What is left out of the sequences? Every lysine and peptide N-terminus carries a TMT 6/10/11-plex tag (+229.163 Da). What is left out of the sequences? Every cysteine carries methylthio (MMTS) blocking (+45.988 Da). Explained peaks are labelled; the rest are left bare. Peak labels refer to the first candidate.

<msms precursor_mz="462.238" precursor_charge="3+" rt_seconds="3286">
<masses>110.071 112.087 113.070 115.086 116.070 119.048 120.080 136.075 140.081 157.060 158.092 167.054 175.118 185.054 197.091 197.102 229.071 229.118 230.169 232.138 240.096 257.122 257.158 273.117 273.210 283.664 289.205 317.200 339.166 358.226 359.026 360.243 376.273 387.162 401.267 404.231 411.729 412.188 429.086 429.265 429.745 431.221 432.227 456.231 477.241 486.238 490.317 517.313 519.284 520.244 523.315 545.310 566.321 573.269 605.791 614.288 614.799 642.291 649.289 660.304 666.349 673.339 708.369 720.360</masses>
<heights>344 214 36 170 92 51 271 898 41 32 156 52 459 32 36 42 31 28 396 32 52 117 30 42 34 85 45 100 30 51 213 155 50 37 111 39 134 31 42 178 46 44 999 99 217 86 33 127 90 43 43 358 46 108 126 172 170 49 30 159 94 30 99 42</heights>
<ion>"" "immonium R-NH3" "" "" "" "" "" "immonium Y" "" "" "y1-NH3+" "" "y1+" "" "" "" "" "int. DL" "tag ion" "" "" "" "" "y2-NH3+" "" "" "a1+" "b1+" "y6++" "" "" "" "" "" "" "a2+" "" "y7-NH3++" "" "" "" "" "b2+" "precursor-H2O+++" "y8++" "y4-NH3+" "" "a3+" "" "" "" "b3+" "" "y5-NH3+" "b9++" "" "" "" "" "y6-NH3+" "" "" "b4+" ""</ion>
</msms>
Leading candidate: SDLYSSGRDR
Reliability: fairly high
Modifications: only the fixed ones
Intensity explained: 58%
Bonds covered: 5 of 9
Precursor neutral mass: 1383.692 Da
Stretches of unproven order: S5-D9

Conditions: Species in the dataset: Mus musculus and Rattus norvegicus. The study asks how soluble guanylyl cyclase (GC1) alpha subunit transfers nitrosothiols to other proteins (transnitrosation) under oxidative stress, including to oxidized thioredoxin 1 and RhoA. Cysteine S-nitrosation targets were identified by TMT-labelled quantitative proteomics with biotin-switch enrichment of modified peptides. The proteins were cleaved with trypsin. Instrument: Q Exactive HF.